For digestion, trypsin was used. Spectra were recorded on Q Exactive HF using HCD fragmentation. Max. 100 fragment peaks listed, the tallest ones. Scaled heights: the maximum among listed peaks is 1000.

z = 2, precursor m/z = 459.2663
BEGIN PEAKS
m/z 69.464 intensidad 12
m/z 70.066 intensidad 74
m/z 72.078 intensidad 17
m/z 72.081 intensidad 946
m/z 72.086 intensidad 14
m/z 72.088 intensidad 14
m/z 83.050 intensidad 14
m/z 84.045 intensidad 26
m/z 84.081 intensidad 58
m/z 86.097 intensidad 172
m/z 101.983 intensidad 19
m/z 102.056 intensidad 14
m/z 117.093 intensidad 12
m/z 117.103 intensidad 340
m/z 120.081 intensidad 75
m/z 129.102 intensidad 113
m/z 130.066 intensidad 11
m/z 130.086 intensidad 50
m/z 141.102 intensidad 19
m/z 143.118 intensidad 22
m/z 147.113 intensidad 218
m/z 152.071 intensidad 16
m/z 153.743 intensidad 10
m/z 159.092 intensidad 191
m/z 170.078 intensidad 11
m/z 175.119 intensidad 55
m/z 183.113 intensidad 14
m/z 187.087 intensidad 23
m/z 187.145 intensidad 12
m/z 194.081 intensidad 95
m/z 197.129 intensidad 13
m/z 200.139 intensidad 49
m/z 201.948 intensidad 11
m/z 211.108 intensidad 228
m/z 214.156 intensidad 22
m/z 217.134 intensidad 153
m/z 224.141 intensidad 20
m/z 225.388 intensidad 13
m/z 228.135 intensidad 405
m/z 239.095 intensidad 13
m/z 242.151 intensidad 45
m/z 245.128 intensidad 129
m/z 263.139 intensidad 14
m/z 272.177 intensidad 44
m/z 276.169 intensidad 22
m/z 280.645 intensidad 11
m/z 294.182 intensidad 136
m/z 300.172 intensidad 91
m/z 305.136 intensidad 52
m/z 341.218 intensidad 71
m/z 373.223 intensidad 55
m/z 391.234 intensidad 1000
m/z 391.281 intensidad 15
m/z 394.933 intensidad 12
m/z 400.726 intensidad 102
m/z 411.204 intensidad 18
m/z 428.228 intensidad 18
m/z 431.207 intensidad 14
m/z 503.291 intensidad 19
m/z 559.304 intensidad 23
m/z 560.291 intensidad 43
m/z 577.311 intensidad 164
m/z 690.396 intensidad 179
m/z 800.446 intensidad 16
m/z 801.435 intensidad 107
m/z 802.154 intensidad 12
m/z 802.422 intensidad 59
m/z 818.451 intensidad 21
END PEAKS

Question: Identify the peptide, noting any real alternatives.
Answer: VQLWPFK [firm]

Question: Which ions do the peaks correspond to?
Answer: [(147.113, "y_1"), (294.182, "y_2"), (391.234, "y_3"), (577.311, "y_4"), (690.396, "y_5"), (818.451, "y_6"), (228.135, "b_2"), (341.218, "b_3"), (129.102, "y_1-H2O"), (130.086, "y_1-NH3"), (276.169, "y_2-H2O"), (373.223, "y_3-H2O"), (559.304, "y_4-H2O"), (560.291, "y_4-NH3"), (280.645, "y_4-NH3(2+)"), (801.435, "y_6-NH3"), (211.108, "b_2-NH3"), (200.139, "a_2"), (214.156, "int QL-CO"), (217.134, "int PF-CO"), (242.151, "int QL"), (245.128, "int PF"), (272.177, "int LW-CO"), (300.172, "int LW"), (428.228, "int QLW"), (431.207, "int WPF"), (70.066, "imm. P"), (72.081, "imm. V"), (84.045, "imm. Q-NH3"), (84.081, "imm. K-NH3"), (86.097, "imm. L/I"), (120.081, "imm. F"), (159.092, "imm. W")]

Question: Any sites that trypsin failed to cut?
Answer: No, none.

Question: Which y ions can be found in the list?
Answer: y1, y2, y3, y4, y5 and y6.

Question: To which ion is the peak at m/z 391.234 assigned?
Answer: You are looking at y_3 at m/z 391.234, which corresponds to the last 3 residues (PFK), charge 1+.

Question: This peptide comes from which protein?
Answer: YCII-related domain-containing protein (BJF96_g2628, A0A2J8DCP0), residues 127 to 133.